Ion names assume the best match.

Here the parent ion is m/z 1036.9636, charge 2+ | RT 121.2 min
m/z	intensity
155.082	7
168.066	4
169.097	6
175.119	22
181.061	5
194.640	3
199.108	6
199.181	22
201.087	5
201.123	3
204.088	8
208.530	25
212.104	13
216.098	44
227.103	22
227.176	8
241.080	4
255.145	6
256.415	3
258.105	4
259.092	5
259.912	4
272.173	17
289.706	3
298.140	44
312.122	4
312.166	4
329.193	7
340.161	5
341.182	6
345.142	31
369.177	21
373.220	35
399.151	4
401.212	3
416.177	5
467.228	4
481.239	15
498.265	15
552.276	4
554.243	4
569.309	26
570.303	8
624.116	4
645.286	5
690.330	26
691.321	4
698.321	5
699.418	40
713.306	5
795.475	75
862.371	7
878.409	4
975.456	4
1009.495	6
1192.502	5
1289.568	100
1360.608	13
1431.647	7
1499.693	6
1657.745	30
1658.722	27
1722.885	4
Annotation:
| m/z | ion |
|---|---|
| 155.082 | internal PG |
| 169.097 | internal AP |
| 175.119 | y1 |
| 199.108 | internal TP |
| 201.087 | internal EA |
| 216.098 | b2 |
| 227.103 | internal PE |
| 255.145 | y2-NH3 |
| 272.173 | y2 |
| 298.140 | internal EAP |
| 345.142 | b3 |
| 369.177 | internal APEA |
| 373.220 | y3 |
| 399.151 | b4-NH3 |
| 416.177 | b4 |
| 645.286 | y12^2 |
| 690.330 | y6 |
| 713.306 | b7 |
| 862.371 | y8 |
| 975.456 | y9 |
| 1192.502 | y11 |
| 1289.568 | y12 |
| 1360.608 | y13 |
| 1431.647 | y14 |
| 1657.745 | y16 |
Sequence: SQEAPEAAPGC(cam)IGDMADTPR
ID confidence: 0.99
Modified residues: carbamidomethylation on C11
Formula: C83H133N25O33S2
Intensity explained: 55%
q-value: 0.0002
Source protein: Septin-type G domain-containing protein (SEPTIN9, A0ABI8A1R4)
Location: 306-325
Taxon: Felis catus
Residues the ladder does not order: S1-Q2, P5-E6, G10-C11, G13-D14, M15-D17

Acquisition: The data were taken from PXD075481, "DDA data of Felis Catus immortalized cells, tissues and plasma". The sample is from Felis catus. Sample details: material: brain tissue; health: healthy. Proteolysis: trypsin. Fragmentation: HCD; instrument: Q Exactive HF.